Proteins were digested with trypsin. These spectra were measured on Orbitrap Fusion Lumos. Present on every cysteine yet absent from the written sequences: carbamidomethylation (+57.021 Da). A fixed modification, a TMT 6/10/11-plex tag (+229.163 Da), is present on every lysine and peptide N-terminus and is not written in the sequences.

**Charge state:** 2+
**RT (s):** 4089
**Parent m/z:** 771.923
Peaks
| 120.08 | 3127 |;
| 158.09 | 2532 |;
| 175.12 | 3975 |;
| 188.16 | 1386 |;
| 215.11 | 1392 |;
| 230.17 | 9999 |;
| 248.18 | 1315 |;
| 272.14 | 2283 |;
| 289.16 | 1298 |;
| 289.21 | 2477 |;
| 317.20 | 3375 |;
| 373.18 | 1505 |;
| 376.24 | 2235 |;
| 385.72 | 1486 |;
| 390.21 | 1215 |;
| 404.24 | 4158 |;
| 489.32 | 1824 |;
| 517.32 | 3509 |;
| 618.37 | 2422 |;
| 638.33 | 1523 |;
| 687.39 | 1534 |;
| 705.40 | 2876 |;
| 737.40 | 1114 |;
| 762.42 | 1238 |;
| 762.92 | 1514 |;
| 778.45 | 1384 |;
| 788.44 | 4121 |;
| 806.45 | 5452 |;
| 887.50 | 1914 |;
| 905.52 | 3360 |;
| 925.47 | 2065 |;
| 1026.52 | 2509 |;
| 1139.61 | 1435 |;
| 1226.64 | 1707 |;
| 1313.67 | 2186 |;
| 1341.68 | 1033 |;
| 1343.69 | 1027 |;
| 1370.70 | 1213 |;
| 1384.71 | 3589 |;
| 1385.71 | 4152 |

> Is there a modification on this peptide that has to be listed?
Nope.

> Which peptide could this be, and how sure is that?
SSLTSTVFTTGGR, very high, 99%

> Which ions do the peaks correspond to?
120.08 F immonium
158.09 y1-NH3+
175.12 y1+
215.11 y2-NH3+
230.17 whole tag
272.14 y3-NH3+
289.16 y3+
289.21 a1+
317.20 b1+
373.18 y4-NH3+
376.24 a2+
390.21 y4+
404.24 b2+
489.32 a3+
517.32 b3+
618.37 b4+
638.33 y6+
687.39 b5-H2O+
705.40 b5+
737.40 y7+
762.92 p-H2O++
778.45 a6+
788.44 b6-H2O+
806.45 b6+
887.50 b7-H2O+
905.52 b7+
925.47 y9+
1026.52 y10+
1139.61 y11+
1226.64 y12+

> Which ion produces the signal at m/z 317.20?
m/z 317.20 is identified as b1+, representing the first residue (S), charge 1+.

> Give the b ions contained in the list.
b1, b2, b3, b4, b5, b6 and b7.